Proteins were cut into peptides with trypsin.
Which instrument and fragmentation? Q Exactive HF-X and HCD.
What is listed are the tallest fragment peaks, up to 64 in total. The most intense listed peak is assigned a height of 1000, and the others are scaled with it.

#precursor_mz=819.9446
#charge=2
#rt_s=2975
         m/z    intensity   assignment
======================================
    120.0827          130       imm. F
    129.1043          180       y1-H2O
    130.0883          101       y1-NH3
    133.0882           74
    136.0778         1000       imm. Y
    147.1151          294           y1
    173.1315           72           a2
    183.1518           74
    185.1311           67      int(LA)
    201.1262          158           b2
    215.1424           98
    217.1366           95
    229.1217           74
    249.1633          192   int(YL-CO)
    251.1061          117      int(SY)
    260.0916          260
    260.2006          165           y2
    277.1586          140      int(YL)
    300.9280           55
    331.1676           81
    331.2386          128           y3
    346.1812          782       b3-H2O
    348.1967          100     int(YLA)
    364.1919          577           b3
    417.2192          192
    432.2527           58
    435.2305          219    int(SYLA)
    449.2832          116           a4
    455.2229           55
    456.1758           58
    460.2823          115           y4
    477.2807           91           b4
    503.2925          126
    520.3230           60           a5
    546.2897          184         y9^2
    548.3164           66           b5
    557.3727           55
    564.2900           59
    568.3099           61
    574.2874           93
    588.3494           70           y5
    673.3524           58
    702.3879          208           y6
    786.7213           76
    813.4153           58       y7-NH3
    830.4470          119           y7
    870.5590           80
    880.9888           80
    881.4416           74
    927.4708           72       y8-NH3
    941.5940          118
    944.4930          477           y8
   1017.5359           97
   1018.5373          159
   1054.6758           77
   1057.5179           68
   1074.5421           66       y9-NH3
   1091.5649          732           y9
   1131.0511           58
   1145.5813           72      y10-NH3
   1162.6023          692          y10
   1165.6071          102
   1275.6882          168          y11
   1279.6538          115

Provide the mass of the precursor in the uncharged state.
Computed: 1637.875 Da. Method: (m/z − 1.00728) × 2.

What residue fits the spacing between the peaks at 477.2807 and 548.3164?
They sit 71.0357 apart, and that matches alanine (A) (residue mass 71.0371).

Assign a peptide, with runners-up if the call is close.
LSYLAFNQNQEALK
Probability: 0.99

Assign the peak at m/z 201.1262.
The annotation at m/z 201.1262 is b2, which stands for the first 2 residues (LS), charge 1+.

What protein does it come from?
ABC transporter substrate-binding protein (CNY62_11230, A0A1D2KW31, Brochothrix thermosphacta), residues 280 to 293 (not unique: other genes encoding it, 1).